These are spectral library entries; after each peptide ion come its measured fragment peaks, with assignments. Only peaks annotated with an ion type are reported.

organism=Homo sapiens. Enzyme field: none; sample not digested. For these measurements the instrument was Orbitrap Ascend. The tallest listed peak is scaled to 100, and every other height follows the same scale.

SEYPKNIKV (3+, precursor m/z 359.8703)
136.076 100 imm. Y
189.087 72 a2
217.083 26 b2
246.182 19 y2
349.732 68 y6++
431.263 20 y7++
473.308 16 y4
601.404 19 y5
698.456 50 y6
Probability correct: 99%